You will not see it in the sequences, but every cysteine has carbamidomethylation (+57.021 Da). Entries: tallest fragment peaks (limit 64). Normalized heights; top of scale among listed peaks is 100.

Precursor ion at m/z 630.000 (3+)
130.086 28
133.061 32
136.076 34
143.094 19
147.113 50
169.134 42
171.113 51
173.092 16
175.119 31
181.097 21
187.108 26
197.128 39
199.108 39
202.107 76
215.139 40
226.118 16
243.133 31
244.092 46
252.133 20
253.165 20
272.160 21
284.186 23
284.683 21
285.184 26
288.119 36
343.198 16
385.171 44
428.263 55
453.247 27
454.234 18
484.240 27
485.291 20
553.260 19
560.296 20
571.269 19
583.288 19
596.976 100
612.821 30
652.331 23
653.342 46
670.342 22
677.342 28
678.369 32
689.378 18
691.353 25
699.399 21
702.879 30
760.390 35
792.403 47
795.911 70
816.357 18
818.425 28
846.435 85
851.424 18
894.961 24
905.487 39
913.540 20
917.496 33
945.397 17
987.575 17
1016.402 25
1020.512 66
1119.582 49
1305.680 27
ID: VPTADVSVVDLTCRLDK
How sure: firm
Formula: C80H138N22O28S
Calculated mass: 1886.9772 Da
Share of listed intensity explained: 49%
Taxon: Ectocarpus siliculosus
Fragment annotation: y1-NH3 130.09, y1 147.11, a2 169.13, b2 197.13, internal TAD 288.12, internal PTAD 385.17, y7^2 453.25, b5 484.24, y9^2 560.30, internal PTADVS 571.27, y16^3 596.98, b7-H2O 652.33, y11^2 653.34, b7 670.34, y5 691.35, y12^2 702.88, y13^2 760.39, y6 792.40, y14^2 795.91, y15^2 846.44, y16^2 894.96, y7 905.49, y8 1020.51, y9 1119.58, y11 1305.68

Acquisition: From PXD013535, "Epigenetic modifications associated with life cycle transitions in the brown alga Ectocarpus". Organism(s): Ectocarpus siliculosus. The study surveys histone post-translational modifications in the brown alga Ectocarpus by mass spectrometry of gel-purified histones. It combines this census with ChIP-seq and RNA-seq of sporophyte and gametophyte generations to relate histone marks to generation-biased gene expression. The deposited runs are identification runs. Protein cleavage by trypsin. Spectra were acquired by HCD fragmentation; the instrument was Q Exactive HF-X.